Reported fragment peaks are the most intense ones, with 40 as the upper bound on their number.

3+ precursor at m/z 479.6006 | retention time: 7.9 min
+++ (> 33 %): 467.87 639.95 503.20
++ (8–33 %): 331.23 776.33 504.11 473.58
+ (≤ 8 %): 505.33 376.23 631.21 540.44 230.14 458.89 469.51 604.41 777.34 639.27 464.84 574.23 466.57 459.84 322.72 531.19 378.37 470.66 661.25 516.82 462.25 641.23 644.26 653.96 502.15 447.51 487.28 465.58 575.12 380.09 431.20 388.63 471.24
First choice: [TMT6plex]-TGDASDREK[TMT6plex] [confident]
PTMs: a TMT 6/10/11-plex tag on the N-terminus and a TMT 6/10/11-plex tag on K9
Monoisotopic mass: 1435.7673 Da
Error: +8.8 ppm
Backbone bonds with an ion: 4 of 8
Source protein: Uronate isomerase (uxaC, Q8XAI7)
Location: 76-84
Species: Escherichia coli
Neutral mass: 1435.780 Da
Termini: one end was not made by the enzyme
Order taken from the database: T1-D3, D6-E8
Labelled peaks:
331.23 → b1 or b5(2+)
376.23 → y1
467.87 → y6(2+)
473.58 → precursor-18(3+)
503.20 → b3
504.11 → b3 M+1
531.19 → b8(2+)
574.23 → b4
575.12 → b4 M+1
661.25 → b5
776.33 → b6 or y4

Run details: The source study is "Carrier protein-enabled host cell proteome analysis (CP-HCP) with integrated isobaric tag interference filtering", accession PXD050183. This one is from Escherichia coli. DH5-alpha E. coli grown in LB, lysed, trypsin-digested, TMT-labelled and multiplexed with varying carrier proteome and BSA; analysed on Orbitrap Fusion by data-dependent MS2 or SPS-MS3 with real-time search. Recorded for this sample: strain: DH5-alpha; material: cell lysate digest; medium: LB broth. Digestion enzyme: trypsin. Tandem mass spectra were obtained on Orbitrap Fusion by means of CID fragmentation. Low-resolution MS/MS; allow 0.5 m/z on fragment masses.